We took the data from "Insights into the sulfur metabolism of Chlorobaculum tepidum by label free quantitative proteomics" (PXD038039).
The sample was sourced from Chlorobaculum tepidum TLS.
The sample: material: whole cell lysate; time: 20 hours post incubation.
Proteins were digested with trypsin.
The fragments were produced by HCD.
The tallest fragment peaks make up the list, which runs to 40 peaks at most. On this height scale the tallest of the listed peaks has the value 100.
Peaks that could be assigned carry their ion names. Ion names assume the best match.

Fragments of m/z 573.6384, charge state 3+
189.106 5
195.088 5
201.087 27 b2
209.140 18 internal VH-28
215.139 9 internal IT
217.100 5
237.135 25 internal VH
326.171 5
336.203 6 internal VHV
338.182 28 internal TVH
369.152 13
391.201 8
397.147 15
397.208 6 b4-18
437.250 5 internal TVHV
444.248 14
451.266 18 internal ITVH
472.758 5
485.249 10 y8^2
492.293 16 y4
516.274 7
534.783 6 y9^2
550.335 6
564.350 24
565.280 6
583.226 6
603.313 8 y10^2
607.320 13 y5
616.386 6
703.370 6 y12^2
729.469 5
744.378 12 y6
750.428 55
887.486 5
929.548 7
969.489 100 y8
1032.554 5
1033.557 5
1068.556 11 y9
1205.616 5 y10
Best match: AEITVHVPQHDFVAR
Conf.: 99%
Mods: none
Calculated monoisotopic mass: 1717.8900 Da
Bonds covered: 8 of 14
Stretches of unproven order: A1-E2, T4-V5, P8-Q9, F12-R15